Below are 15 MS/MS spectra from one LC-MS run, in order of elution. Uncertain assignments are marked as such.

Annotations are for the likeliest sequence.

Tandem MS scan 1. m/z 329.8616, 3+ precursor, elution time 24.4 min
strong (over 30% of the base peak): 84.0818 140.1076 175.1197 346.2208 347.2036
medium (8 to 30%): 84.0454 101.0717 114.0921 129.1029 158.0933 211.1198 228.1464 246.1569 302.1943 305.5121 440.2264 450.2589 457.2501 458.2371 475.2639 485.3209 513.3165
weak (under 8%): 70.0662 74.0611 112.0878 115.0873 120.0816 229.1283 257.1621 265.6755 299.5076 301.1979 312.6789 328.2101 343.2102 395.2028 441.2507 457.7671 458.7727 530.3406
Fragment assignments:
- immonium T, 74.0611
- immonium Q-NH3, 84.0454
- immonium Q, 101.0717
- immonium R-NH3, 112.0878
- y1-NH3, 158.0933
- y1, 175.1197
- b2-NH3, 211.1198
- b2, 228.1464
- y2-NH3, 229.1283
- y2, 246.1569
- b4^2, 257.1621
- a3, 301.1979
- b5-NH3^2, 312.6789
- y3, 347.2036
- y7-NH3^2, 450.2589
- y4-H2O, 457.2501
- y4-NH3, 458.2371
- y7^2, 458.7727
- y4, 475.2639
- a4, 485.3209
- b4, 513.3165
Proposed peptide: ARTK(+56.03)QTAR (confidence 85%); else other (confidence 15%)
Modifications: propionylation on K4
Calculated monoisotopic mass: 986.5621 Da
Backbone bonds with an ion: 6 of 7
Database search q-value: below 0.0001
Order not fixed by the main ion series: T3-K4

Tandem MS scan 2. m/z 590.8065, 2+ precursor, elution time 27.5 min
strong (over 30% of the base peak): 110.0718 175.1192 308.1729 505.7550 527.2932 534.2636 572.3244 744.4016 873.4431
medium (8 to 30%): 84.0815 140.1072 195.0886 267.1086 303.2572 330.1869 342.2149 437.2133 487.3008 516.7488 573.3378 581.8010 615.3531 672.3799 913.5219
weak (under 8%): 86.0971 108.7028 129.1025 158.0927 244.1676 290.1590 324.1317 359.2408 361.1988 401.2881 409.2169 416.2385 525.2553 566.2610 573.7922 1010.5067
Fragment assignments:
- immonium L/I, 86.0971
- immonium H, 110.0718
- y1-NH3, 158.0927
- y1, 175.1192
- internal-GH, 195.0886
- internal-HE, 267.1086
- b3-H2O, 290.1590
- b3, 308.1729
- internal-GHE, 324.1317
- y2-NH3, 342.2149
- y2, 359.2408
- a4, 409.2169
- b4, 437.2133
- y3, 487.3008
- y7^2, 505.7550
- y8-H2O^2, 525.2553
- y8^2, 534.2636
- b5, 566.2610
- p-H2O^2, 581.8010
- y4, 615.3531
- y5, 744.4016
- y6, 873.4431
- y7, 1010.5067
Proposed peptide: LGHEEQQK(+56.03)R (confidence 90%)
Modifications: propionylation on K8
Calculated monoisotopic mass: 1179.5996 Da
Backbone bonds with an ion: 8 of 8
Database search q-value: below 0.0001
Order not fixed by the main ion series: none

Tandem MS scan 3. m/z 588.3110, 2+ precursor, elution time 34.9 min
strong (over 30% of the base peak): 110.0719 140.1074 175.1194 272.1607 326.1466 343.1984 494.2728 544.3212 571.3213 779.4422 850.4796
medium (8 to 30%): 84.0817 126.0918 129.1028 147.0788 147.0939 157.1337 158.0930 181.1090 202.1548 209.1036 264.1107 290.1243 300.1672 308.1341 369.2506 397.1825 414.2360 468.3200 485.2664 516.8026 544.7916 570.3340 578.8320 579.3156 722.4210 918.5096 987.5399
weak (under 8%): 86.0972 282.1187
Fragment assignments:
- immonium L/I, 86.0972
- immonium H, 110.0719
- y1-NH3, 158.0930
- y1, 175.1194
- internal-HA-CO, 181.1090
- internal-HA, 209.1036
- internal-SK(+56.03), 272.1607
- b3-H2O, 308.1341
- b3, 326.1466
- b4, 397.1825
- y8-H2O^2, 485.2664
- y8^2, 494.2728
- y9^2, 544.7916
- y5, 722.4210
- y6, 779.4422
- y7, 850.4796
- y8, 987.5399
Proposed peptide: STHAGSK(+56.03)YIR (confidence 85%); else other (confidence 15%)
Modifications: propionylation on K7
Calculated monoisotopic mass: 1174.6095 Da
Backbone bonds with an ion: 6 of 9
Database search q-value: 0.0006
Order not fixed by the main ion series: S6-I9

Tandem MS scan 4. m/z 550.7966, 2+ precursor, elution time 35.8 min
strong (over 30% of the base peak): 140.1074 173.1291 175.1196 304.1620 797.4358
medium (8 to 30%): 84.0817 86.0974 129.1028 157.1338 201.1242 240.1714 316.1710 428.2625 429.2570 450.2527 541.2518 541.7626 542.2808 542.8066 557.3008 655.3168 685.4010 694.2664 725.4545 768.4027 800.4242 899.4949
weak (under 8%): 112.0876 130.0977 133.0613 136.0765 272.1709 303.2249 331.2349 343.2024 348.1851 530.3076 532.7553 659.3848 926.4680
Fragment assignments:
- immonium L/I, 86.0974
- immonium R-NH3, 112.0876
- a1, 157.1338
- y1, 175.1196
- y2, 304.1620
- b2, 316.1710
- b3, 429.2570
- p-NH3^2, 542.2808
- y5-NH3, 655.3168
- y6-NH3, 768.4027
- b6, 797.4358
- b7, 926.4680
Proposed peptide: K(+56.03)MLPRDER (confidence 80%); else other (confidence 20%)

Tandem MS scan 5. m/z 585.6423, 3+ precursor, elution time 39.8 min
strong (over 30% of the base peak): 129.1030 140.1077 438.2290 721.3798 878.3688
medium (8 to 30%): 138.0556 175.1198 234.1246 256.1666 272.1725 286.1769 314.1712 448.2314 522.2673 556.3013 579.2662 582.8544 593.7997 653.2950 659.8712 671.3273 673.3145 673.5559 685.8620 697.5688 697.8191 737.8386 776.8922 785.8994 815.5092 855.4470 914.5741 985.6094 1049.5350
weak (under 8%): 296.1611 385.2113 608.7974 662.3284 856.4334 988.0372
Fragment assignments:
- y1, 175.1198
- internal-AAL, 256.1666
- y2, 272.1725
- a2, 286.1769
- b2-H2O, 296.1611
- b2, 314.1712
- b3, 385.2113
- y4, 556.3013
- y9^2, 593.7997
- y5, 671.3273
- y11^2, 685.8620
- y12^2, 721.3798
- y13-H2O^2, 776.8922
- y13^2, 785.8994
- y6, 855.4470
- y8, 1049.5350
Proposed peptide: K(+56.03)EAALHGHK(+56.03)DFHPR (confidence 70%); else (+56.03)-KEAALHGHK(+56.03)DFHPR (confidence 20%)
Localization is not certain.

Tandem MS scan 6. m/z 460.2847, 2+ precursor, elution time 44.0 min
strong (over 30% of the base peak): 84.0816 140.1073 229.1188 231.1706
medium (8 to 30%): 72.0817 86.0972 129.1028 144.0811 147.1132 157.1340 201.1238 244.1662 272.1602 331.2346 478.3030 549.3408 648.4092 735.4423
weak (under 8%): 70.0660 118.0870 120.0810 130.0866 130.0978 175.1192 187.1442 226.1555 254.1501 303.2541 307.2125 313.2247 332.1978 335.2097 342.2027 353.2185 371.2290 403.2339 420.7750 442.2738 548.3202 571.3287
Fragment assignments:
- immonium V, 72.0817
- immonium K-NH3, 84.0816
- immonium F, 120.0810
- y1-H2O, 129.1028
- y1-NH3, 130.0866
- y1, 147.1132
- a1, 157.1340
- a2, 244.1662
- b2-H2O, 254.1501
- b2, 272.1602
- y2-H2O, 313.2247
- y2, 331.2346
- b3-H2O, 353.2185
- b3, 371.2290
- internal-AFK(+56.03), 403.2339
- y3, 478.3030
- y4, 549.3408
- b5-H2O, 571.3287
- y5, 648.4092
- y6, 735.4423
Proposed peptide: K(+56.03)SVAFK(+56.03)K (confidence 85%); else (+56.03)-KSVAFK(+56.03)K (confidence 5%)
Localization is not certain.
Modifications: propionylation on K1 and propionylation on K6
Calculated monoisotopic mass: 918.5539 Da
Backbone bonds with an ion: 6 of 6
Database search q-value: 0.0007
Order not fixed by the main ion series: none

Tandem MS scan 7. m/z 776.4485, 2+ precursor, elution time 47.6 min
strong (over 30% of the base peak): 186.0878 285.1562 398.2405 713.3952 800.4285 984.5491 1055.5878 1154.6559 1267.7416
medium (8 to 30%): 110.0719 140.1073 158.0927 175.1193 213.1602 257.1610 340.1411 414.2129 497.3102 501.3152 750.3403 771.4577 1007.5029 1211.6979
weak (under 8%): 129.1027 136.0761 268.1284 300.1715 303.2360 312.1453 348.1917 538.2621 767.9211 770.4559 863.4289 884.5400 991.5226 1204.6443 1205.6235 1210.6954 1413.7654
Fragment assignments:
- a2, 158.0927
- y1, 175.1193
- b2, 186.0878
- internal-VI, 213.1602
- a3, 257.1610
- b3-NH3, 268.1284
- b3, 285.1562
- b4, 398.2405
- b5, 497.3102
- y4, 501.3152
- y6, 713.3952
- y7, 800.4285
- y8, 984.5491
- y9, 1055.5878
- y10, 1154.6559
- y11, 1267.7416
Proposed peptide: NAVIVAK(+56.03)SPDAAK(+56.03)R (confidence 90%)
Modifications: propionylation on K7 and propionylation on K13
Calculated monoisotopic mass: 1550.8780 Da
Backbone bonds with an ion: 9 of 13
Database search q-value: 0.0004
Order not fixed by the main ion series: N1-A2, P9-D10, A11-K13

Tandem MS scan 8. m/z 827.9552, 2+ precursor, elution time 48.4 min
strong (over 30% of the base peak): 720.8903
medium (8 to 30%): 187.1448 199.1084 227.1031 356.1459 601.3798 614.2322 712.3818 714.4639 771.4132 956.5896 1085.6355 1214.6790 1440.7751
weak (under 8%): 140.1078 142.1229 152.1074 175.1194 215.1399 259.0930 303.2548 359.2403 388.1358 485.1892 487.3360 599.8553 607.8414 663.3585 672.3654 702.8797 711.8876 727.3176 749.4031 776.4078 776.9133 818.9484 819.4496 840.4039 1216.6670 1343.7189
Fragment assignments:
- y1, 175.1194
- a2, 187.1448
- internal-TP, 199.1084
- b2, 215.1399
- internal-PE, 227.1031
- internal-EE, 259.0930
- internal-PEE, 356.1459
- y2, 359.2403
- internal-EEE, 388.1358
- internal-PEEE, 485.1892
- y3, 487.3360
- y4, 601.3798
- y9^2, 607.8414
- internal-PEEEE, 614.2322
- y10-H2O^2, 663.3585
- y10^2, 672.3654
- y11-H2O^2, 711.8876
- y11-NH3^2, 712.3818
- y5, 714.4639
- y11^2, 720.8903
- internal-PEEEEI, 727.3176
- y12^2, 771.4132
- p-H2O^2, 818.9484
- p-NH3^2, 819.4496
- y7, 956.5896
- y8, 1085.6355
- y9, 1214.6790
- y10, 1343.7189
- y11, 1440.7751
Proposed peptide: LTPEEEEILNKK(+56.03)R (confidence 85%); else LTPEEEEILNK(+56.03)KR (confidence 5%)
Localization is not certain.
Modifications: propionylation on K12
Calculated monoisotopic mass: 1653.8938 Da
Backbone bonds with an ion: 11 of 12
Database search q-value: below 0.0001
Order not fixed by the main ion series: E7-I8

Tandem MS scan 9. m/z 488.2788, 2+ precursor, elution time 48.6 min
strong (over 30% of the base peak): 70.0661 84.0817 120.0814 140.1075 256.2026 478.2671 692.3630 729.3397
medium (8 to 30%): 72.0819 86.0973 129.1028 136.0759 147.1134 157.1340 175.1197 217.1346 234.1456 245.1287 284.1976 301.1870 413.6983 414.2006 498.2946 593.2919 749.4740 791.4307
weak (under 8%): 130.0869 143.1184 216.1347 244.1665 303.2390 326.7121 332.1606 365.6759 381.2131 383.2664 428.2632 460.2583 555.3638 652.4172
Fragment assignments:
- immonium P, 70.0661
- immonium V, 72.0819
- immonium K-NH3, 84.0817
- immonium F, 120.0814
- y1-H2O, 129.1028
- y1-NH3, 130.0869
- y1, 147.1134
- a1, 157.1340
- y2-H2O, 216.1347
- internal-PF-CO, 217.1346
- y2, 234.1456
- internal-PF, 245.1287
- a2, 256.2026
- b2, 284.1976
- internal-PFS, 332.1606
- y3, 381.2131
- b3, 383.2664
- y4-H2O, 460.2583
- y4, 478.2671
- b4, 498.2946
- y5, 593.2919
- y6, 692.3630
- y7, 791.4307
Proposed peptide: K(+56.03)VVDPFSK (confidence 90%)
Modifications: propionylation on K1
Calculated monoisotopic mass: 974.5437 Da
Backbone bonds with an ion: 7 of 7
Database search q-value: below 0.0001
Order not fixed by the main ion series: none

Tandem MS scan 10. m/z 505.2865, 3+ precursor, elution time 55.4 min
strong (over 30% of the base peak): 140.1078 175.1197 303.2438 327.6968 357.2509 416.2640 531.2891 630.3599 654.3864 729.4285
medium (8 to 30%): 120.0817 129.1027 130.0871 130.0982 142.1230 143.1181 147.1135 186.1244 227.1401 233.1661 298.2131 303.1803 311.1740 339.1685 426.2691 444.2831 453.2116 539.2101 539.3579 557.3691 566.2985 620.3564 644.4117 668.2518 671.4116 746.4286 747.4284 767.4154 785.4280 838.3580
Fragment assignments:
- y1, 175.1197
- b2, 298.2131
- y2, 303.1803
- b5^2, 327.6968
- y3, 416.2640
- y4, 531.2891
- b4, 539.3579
- y5, 630.3599
- b5, 654.3864
- y6, 729.4285
- b6-H2O, 767.4154
- b6, 785.4280
Proposed peptide: LK(+56.03)GK(+56.03)DMVVDIQR (confidence 55%); else other (confidence 45%)

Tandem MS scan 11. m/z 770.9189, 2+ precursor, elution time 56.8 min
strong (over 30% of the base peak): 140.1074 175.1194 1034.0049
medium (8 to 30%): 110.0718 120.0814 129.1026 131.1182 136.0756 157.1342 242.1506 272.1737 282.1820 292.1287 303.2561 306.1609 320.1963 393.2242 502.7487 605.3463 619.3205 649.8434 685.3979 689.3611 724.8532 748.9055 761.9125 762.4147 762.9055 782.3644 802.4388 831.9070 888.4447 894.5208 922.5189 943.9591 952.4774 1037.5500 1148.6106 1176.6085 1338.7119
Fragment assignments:
- immonium F, 120.0814
- immonium Y, 136.0756
- a1, 157.1342
- y1, 175.1194
- a2, 320.1963
- y3, 393.2242
- y5, 619.3205
- p-H2O^2, 761.9125
- p-NH3^2, 762.4147
- a7, 894.5208
- b7, 922.5189
- y9, 1037.5500
- b9, 1148.6106
- y10-NH3, 1176.6085
- y11-H2O, 1338.7119
Proposed peptide: K(+56.03)YRGFTIPEAFR (confidence 30%); else other (confidence 70%)

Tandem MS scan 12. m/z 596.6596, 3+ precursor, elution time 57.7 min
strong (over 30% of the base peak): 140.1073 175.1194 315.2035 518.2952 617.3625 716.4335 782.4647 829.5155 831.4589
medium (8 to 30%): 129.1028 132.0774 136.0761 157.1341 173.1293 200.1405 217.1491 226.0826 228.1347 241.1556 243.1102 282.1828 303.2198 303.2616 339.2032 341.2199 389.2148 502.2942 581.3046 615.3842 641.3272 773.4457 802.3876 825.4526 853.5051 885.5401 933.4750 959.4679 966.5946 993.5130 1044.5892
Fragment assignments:
- immonium Y, 136.0761
- y1, 175.1194
- b2-NH3, 226.0826
- b2, 243.1102
- internal-PGK(+56.03), 339.2032
- internal-QLV, 341.2199
- y4, 518.2952
- b5, 581.3046
- y5, 617.3625
- y6, 716.4335
- y13^2, 773.4457
- y7, 829.5155
- b8, 959.4679
Proposed peptide: NQPGK(+56.03)YSQLVVETIR (confidence 85%); else other (confidence 15%)
Modifications: propionylation on K5
Calculated monoisotopic mass: 1786.9577 Da
Backbone bonds with an ion: 7 of 14
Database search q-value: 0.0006
Order not fixed by the main ion series: N1-Q2, P3-K5, Y6-Q8, E12-I14

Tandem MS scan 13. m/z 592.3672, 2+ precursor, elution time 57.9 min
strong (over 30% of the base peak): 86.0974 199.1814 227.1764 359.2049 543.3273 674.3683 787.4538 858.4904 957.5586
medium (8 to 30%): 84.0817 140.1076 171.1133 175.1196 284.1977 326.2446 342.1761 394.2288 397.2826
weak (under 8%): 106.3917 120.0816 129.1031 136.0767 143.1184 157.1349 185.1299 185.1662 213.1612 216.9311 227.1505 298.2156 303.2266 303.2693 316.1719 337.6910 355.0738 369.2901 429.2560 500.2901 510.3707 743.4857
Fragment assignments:
- immonium L/I, 86.0974
- internal-VA-CO, 143.1184
- internal-AL-CO, 157.1349
- internal-VA, 171.1133
- y1, 175.1196
- internal-AL, 185.1299
- internal-IV-CO, 185.1662
- a2, 199.1814
- internal-IV, 213.1612
- b2, 227.1764
- internal-IVA, 284.1977
- internal-MK(+56.03), 316.1719
- b3, 326.2446
- y5^2, 337.6910
- y3-NH3, 342.1761
- y3, 359.2049
- a4, 369.2901
- y6^2, 394.2288
- b4, 397.2826
- internal-LMK(+56.03), 429.2560
- internal-ALMK(+56.03), 500.2901
- b5, 510.3707
- y4, 543.3273
- y5, 674.3683
- y6, 787.4538
- y7, 858.4904
- y8, 957.5586
Proposed peptide: LIVALMK(+56.03)PSR (confidence 90%)
Modifications: propionylation on K7
Calculated monoisotopic mass: 1182.7159 Da
Backbone bonds with an ion: 7 of 9
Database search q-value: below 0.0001
Order not fixed by the main ion series: P8-S9

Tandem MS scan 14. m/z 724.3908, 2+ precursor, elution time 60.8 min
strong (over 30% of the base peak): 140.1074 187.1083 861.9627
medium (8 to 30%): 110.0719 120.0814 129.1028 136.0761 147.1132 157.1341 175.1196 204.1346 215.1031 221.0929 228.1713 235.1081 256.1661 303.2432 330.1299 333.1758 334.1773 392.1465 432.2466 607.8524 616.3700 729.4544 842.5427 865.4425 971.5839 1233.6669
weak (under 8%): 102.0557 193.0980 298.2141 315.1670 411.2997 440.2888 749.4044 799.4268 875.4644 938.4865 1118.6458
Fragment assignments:
- immonium E, 102.0557
- immonium F, 120.0814
- y1-H2O, 129.1028
- y1, 147.1132
- a2, 187.1083
- y2, 204.1346
- b2, 215.1031
- internal-IK(+56.03), 298.2141
- y3-H2O, 315.1670
- b3, 330.1299
- y3, 333.1758
- internal-DFE, 392.1465
- internal-LIK(+56.03), 411.2997
- y4, 432.2466
- y5, 616.3700
- y6, 729.4544
- y7, 842.5427
- y8, 971.5839
- y9, 1118.6458
- y10, 1233.6669
Proposed peptide: DVDFELIK(+56.03)VEGK (confidence 90%)
Modifications: propionylation on K8
Calculated monoisotopic mass: 1446.7606 Da
Backbone bonds with an ion: 10 of 11
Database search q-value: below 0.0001
Order not fixed by the main ion series: D1-V2

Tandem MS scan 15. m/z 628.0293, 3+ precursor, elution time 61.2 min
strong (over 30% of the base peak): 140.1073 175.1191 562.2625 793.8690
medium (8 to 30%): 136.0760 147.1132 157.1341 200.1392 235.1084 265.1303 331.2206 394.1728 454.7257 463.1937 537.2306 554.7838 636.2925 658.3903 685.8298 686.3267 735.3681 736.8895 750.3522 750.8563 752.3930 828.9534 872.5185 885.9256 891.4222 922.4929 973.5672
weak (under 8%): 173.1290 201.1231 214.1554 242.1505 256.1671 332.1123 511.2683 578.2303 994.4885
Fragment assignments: no assignments
Proposed peptide: no reliable match

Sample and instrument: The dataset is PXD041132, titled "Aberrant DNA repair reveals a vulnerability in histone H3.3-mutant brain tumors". The biological source of the sample is Homo sapiens. Conditions of this sample: strain: U2OS; material: cells (histone gel bands from total extract). Proteins were cut into peptides with trypsin. Measured on Q Exactive HF (HCD).